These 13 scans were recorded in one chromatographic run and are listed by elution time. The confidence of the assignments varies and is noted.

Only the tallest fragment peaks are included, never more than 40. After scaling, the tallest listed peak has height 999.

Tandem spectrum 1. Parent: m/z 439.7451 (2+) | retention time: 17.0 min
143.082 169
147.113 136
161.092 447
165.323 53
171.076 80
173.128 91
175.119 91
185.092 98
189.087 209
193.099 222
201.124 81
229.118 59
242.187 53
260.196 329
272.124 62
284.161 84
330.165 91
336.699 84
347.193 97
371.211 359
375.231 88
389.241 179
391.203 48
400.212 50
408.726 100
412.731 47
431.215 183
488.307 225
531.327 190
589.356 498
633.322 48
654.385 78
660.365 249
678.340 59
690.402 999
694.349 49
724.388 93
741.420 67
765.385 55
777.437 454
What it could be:
* TSTLSEIK (weak, 45%)
* TTSLSEIK (very weak, 30%)
Marked peaks (first sequence): 690.402 -> y6 | 589.356 -> y5 | 777.437 -> y7 | 161.092 -> a2 | 260.196 -> y2 | 189.087 -> b2 | 431.215 -> int TLSE | 389.241 -> y3 | 147.113 -> y1 | 173.128 -> int LS-CO | 330.165 -> int LSE | 336.699 -> y6-H2O^2 | 201.124 -> int LS | 171.076 -> b2-H2O | 272.124 -> b3-H2O | 242.187 -> y2-H2O

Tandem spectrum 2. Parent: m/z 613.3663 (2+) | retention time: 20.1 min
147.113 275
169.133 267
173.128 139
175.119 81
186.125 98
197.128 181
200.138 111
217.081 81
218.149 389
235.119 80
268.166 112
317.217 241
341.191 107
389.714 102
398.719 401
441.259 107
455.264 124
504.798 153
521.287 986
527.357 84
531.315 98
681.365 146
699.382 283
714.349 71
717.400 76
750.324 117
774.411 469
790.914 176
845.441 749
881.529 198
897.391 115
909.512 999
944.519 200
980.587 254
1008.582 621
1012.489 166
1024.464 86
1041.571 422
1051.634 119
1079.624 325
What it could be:
* VRQEVSPIVAK (very strong, 98%)
Calculated monoisotopic mass: 1224.7190 Da
Error: -0.8 ppm
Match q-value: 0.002
Marked peaks: 909.512 -> b8 | 1008.582 -> b9 | 398.719 -> b7^2 | 218.149 -> y2 | 1079.624 -> b10 | 699.382 -> b6 | 147.113 -> y1 | 980.587 -> a9 | 317.217 -> y3 | 504.798 -> b9^2 | 681.365 -> b6-H2O | 455.264 -> b8^2 | 200.138 -> y2-H2O | 341.191 -> b6-H2O^2 | 389.714 -> b7-H2O^2 | 531.315 -> b10-H2O^2 | 527.357 -> y5
Probably co-isolated: GKPVAGADVSGIR/2 at m/z 613.85, with 175.119 -> y1 | 186.125 -> b2 | 774.411 -> y8 | 845.441 -> y9 | 944.519 -> y10 | 1041.571 -> y11

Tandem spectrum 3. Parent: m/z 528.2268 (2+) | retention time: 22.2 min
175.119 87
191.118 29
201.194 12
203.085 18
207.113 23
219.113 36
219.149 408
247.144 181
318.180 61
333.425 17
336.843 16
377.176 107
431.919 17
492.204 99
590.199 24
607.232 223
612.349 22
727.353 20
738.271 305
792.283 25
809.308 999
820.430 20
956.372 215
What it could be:
* VFAMDDSDR (very strong, 99%)
Calculated monoisotopic mass: 1054.4390 Da
Error: +0.1 ppm
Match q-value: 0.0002
Species: Arabidopsis thaliana
Marked peaks: 809.308 -> y7 | 219.149 -> a2 | 738.271 -> y6 | 607.232 -> y5 | 956.372 -> y8 | 247.144 -> b2 | 377.176 -> y3 | 492.204 -> y4 | 175.119 -> y1 | 318.180 -> b3 | 219.113 -> int FA | 191.118 -> int FA-CO | 792.283 -> y7-NH3 | 590.199 -> y5-NH3 | 203.085 -> int AM

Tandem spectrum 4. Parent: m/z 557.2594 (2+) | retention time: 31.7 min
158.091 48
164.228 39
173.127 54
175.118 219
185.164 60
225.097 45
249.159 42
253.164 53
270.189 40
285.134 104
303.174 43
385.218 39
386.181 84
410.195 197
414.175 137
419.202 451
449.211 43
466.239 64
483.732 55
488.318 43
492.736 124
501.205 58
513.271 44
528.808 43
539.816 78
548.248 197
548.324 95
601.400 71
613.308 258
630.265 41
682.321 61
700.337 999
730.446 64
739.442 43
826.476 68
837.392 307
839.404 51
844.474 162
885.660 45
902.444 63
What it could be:
* [Acetyl]-SFHSFYQR (very strong, 99%)
Calculated monoisotopic mass: 1112.5039 Da
Error: +0.3 ppm
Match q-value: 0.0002
Marked peaks: 700.337 -> y5 | 419.202 -> y6^2 | 837.392 -> y6 | 613.308 -> y4 | 175.118 -> y1 | 410.195 -> y6-H2O^2 | 548.248 -> parent-H2O^2 | 414.175 -> b3 | 492.736 -> y7^2 | 285.134 -> int FH | 386.181 -> a3 | 466.239 -> y3 | 682.321 -> y5-H2O | 501.205 -> b4 | 483.732 -> y7-H2O^2 | 158.091 -> y1-NH3 | 225.097 -> int HS | 449.211 -> y3-NH3 | 303.174 -> y2 | 630.265 -> b5-H2O
Probably co-isolated: LRNEIISIR/2 at m/z 557.34, with 270.189 -> b2 | 488.318 -> y4 | 513.271 -> b4 | 601.400 -> y5 | 730.446 -> y6 | 739.442 -> b6 | 826.476 -> b7

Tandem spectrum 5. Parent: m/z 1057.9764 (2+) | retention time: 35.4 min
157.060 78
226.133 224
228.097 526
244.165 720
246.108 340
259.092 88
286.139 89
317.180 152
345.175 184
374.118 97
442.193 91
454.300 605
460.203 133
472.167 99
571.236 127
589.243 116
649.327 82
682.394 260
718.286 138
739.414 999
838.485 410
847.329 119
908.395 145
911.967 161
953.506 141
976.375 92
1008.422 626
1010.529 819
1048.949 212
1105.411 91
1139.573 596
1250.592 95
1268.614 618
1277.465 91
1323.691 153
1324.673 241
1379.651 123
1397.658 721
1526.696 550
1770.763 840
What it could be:
* SSAVDEEEEEGDVGPMPLPK (very strong, 99%)
Calculated monoisotopic mass: 2113.9361 Da
Error: +1.0 ppm
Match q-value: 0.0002
Marked peaks: 739.414 -> y7 | 1770.763 -> y16 | 1010.529 -> y10 | 1397.658 -> y13 | 244.165 -> y2 | 1268.614 -> y12 | 454.300 -> y4 | 1139.573 -> y11 | 1526.696 -> y14 | 228.097 -> b3-H2O | 838.485 -> y8 | 246.108 -> b3 | 682.394 -> y6 | 345.175 -> b4 | 317.180 -> a4 | 953.506 -> y9 | 718.286 -> b7 | 460.203 -> b5 | 571.236 -> b6-H2O | 1379.651 -> y13-H2O | 847.329 -> b8 | 589.243 -> b6 | 374.118 -> int DEE | 1250.592 -> y12-H2O | 976.375 -> b9 | 1105.411 -> b10 | 1277.465 -> b12 | 442.193 -> b5-H2O | 286.139 -> int AVD | 259.092 -> int EE | 157.060 -> b2-H2O

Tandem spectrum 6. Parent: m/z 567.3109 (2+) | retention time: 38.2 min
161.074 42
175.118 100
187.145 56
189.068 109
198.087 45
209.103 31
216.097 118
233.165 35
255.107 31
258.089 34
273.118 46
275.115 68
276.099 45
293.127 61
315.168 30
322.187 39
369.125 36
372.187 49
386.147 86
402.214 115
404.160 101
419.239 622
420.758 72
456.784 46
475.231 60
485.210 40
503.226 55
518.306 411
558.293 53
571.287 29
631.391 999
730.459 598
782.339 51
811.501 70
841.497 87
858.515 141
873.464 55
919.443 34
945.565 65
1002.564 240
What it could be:
* MGSQVLVPFR (very strong, 99%)
Calculated monoisotopic mass: 1132.6063 Da
Error: +0.8 ppm
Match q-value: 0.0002
Species: Arabidopsis thaliana
Marked peaks: 631.391 -> y5 | 419.239 -> y3 | 730.459 -> y6 | 518.306 -> y4 | 1002.564 -> y9 | 858.515 -> y7 | 216.097 -> int SQ | 402.214 -> y3-NH3 | 189.068 -> b2 | 404.160 -> b4 | 175.118 -> y1 | 841.497 -> y7-NH3 | 386.147 -> b4-H2O | 475.231 -> a5 | 503.226 -> b5 | 372.187 -> int GSQV | 273.118 -> int GSQ | 198.087 -> int SQ-H2O | 276.099 -> b3 | 161.074 -> a2 | 322.187 -> y2 | 258.089 -> b3-H2O | 255.107 -> int GSQ-H2O | 315.168 -> int SQV

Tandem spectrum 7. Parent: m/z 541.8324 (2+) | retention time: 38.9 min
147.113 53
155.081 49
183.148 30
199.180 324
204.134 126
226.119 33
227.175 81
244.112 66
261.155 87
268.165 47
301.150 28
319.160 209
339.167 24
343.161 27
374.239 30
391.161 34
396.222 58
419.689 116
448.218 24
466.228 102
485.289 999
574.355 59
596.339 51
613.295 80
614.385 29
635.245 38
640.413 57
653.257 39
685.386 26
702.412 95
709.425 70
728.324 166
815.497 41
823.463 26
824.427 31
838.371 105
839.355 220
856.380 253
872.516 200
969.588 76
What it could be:
* IPGIQSLINK (very strong, 99%)
Calculated monoisotopic mass: 1081.6495 Da
Error: +0.6 ppm
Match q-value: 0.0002
Marked peaks: 485.289 -> y9^2 | 199.180 -> int LI-CO | 872.516 -> y8 | 702.412 -> y6 | 261.155 -> y2 | 227.175 -> int LI | 709.425 -> b7 | 574.355 -> y5 | 396.222 -> int PGIQ | 147.113 -> y1 | 596.339 -> b6 | 155.081 -> int PG | 268.165 -> b3 | 815.497 -> y7 | 183.148 -> a2 | 374.239 -> y3 | 685.386 -> y6-NH3

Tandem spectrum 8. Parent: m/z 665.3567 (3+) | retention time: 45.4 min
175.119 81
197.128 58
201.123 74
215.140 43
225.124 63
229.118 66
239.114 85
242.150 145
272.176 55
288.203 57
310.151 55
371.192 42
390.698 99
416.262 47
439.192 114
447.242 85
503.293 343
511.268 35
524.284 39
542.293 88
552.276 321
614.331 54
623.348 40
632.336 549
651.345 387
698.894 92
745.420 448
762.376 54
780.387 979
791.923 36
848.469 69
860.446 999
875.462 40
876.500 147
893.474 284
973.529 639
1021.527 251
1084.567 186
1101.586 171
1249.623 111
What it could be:
* THAELVELQLDIESQLR (very strong, 99%)
Calculated monoisotopic mass: 1993.0480 Da
Error: +0.1 ppm
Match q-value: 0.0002
Marked peaks: 860.446 -> y7 | 780.387 -> b7 | 973.529 -> y8 | 632.336 -> y5 | 745.420 -> y6 | 651.345 -> b6 | 503.293 -> y4 | 552.276 -> b5 | 893.474 -> b8 | 1021.527 -> b9 | 1084.567 -> y9-NH3 | 1101.586 -> y9 | 242.150 -> int LQ | 439.192 -> b4 | 390.698 -> b7^2 | 542.293 -> y9-H2O^2 | 447.242 -> b8^2 | 239.114 -> b2 | 175.119 -> y1 | 201.123 -> int VE-CO | 229.118 -> int VE | 288.203 -> y2 | 310.151 -> b3 | 762.376 -> b7-H2O | 416.262 -> y3 | 371.192 -> int ELQ | 623.348 -> a6 | 875.462 -> b8-H2O | 524.284 -> a5 | 511.268 -> b9^2

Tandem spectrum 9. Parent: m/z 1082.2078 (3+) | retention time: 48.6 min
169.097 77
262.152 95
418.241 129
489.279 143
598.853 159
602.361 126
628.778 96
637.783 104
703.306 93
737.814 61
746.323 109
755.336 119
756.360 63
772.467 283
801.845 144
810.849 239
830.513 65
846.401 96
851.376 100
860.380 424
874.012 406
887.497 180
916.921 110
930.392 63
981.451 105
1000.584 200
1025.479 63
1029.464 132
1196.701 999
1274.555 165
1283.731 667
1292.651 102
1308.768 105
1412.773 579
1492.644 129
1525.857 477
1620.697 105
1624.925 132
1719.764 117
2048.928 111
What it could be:
* GQGSDDRVDVSSAMSQVLESPVLDGLLAGVSR (very strong, 99%)
Calculated monoisotopic mass: 3243.6041 Da
Error: -0.8 ppm
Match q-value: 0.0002
Marked peaks: 1196.701 -> y12 | 1283.731 -> y13 | 1412.773 -> y14 | 1525.857 -> y15 | 860.380 -> b17^2 | 772.467 -> y8 | 810.849 -> b16^2 | 1000.584 -> y10 | 887.497 -> y9 | 1274.555 -> b13 | 598.853 -> y12^2 | 801.845 -> b16-H2O^2 | 489.279 -> y5 | 1029.464 -> b10 | 1624.925 -> y16 | 1492.644 -> b15 | 418.241 -> y4 | 602.361 -> y6 | 1719.764 -> b17 | 2048.928 -> b20 | 916.921 -> b18^2 | 981.451 -> b19^2 | 1620.697 -> b16 | 637.783 -> b13^2 | 851.376 -> b17-H2O^2 | 628.778 -> b13-H2O^2 | 262.152 -> y2 | 703.306 -> b14^2 | 930.392 -> b9 | 737.814 -> b15-H2O^2

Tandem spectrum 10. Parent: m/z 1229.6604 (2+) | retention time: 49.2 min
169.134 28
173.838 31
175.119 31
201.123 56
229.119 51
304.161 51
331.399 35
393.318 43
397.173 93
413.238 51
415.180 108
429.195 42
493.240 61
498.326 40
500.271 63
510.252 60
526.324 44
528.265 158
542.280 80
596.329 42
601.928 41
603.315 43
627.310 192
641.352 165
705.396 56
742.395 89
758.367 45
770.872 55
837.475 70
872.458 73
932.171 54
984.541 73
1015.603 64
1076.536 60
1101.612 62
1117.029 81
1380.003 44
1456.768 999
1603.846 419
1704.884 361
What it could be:
* EVADLILTFPEESPVIVLSAMGK (strong, 90%)
Calculated monoisotopic mass: 2457.3077 Da
Error: -0.6 ppm
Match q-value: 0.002
Species: Arabidopsis thaliana
Marked peaks: 1456.768 -> y14 | 1603.846 -> y15 | 1704.884 -> y16 | 641.352 -> b6 | 528.265 -> b5 | 415.180 -> b4 | 397.173 -> b4-H2O | 984.541 -> b9-H2O | 837.475 -> b8-H2O | 500.271 -> a5 | 1101.612 -> y11 | 493.240 -> y5 | 510.252 -> b5-H2O | 201.123 -> a2 | 705.396 -> y7 | 413.238 -> int ADLI | 229.119 -> b2

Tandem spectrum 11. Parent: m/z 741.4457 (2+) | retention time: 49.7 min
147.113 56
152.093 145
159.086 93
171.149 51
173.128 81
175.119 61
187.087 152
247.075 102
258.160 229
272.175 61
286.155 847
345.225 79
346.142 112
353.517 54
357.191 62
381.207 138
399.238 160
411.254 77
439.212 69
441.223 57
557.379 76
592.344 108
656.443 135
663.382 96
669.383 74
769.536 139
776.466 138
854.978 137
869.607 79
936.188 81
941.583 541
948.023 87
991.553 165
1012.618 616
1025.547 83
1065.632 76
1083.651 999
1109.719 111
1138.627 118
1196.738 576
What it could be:
* VWIAAGDIVLVGLR (very strong, 99%)
Calculated monoisotopic mass: 1480.8766 Da
Error: +0.2 ppm
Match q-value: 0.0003
Marked peaks: 1083.651 -> y11 | 286.155 -> b2 | 1012.618 -> y10 | 1196.738 -> y12 | 941.583 -> y9 | 258.160 -> a2 | 399.238 -> b3 | 769.536 -> y7 | 656.443 -> y6 | 345.225 -> y3 | 557.379 -> y5 | 1065.632 -> y11-H2O | 175.119 -> y1
Probably co-isolated: MDVFNTFIDLLR/2 at m/z 742.38, with 247.075 -> b2 | 346.142 -> b3 | 776.466 -> y6 | 991.553 -> y8 | 1138.627 -> y9

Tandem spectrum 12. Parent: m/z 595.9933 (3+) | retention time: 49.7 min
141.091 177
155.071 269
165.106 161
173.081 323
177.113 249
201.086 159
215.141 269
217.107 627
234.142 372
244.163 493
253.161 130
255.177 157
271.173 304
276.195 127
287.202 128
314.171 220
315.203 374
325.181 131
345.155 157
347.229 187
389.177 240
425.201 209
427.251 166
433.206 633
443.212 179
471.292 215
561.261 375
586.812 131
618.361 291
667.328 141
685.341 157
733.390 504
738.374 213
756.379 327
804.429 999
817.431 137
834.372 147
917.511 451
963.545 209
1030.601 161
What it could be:
* ELAELEALLADFGVAPK (very strong, 99%)
Calculated monoisotopic mass: 1784.9560 Da
Error: +1.1 ppm
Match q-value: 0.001
Marked peaks: 804.429 -> y8 | 733.390 -> y7 | 244.163 -> y2 | 917.511 -> y9 | 315.203 -> y3 | 756.379 -> b7 | 618.361 -> y6 | 215.141 -> a2 | 314.171 -> b3 | 471.292 -> y5 | 738.374 -> b7-H2O | 425.201 -> b4-H2O | 443.212 -> b4 | 1030.601 -> y10 | 201.086 -> int AE | 685.341 -> b6 | 667.328 -> b6-H2O

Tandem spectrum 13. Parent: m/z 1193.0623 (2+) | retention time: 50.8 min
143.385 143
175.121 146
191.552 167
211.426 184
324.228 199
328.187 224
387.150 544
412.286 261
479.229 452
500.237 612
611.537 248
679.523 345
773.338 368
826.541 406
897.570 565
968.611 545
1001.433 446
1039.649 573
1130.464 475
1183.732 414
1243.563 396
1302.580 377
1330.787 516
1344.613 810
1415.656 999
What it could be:
* GDDVIVELEATLEDLYMGGSMK (strong, 90%)
Calculated monoisotopic mass: 2384.1127 Da
Error: -1.1 ppm
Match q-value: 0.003
Marked peaks: 1415.656 -> y13 | 1344.613 -> y12 | 500.237 -> b5 | 387.150 -> b4 | 1130.464 -> y10 | 479.229 -> y5 | 1001.433 -> y9 | 1243.563 -> y11 | 773.338 -> y7 | 328.187 -> int DVI

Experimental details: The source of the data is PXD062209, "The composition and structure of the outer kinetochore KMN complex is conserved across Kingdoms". The sample was obtained from Arabidopsis thaliana. Recorded for this sample: material: cell suspension culture; extract: GSrhino affinity purification, on-bead digest. Proteins were proteolysed with trypsin. Instrument: Q Exactive.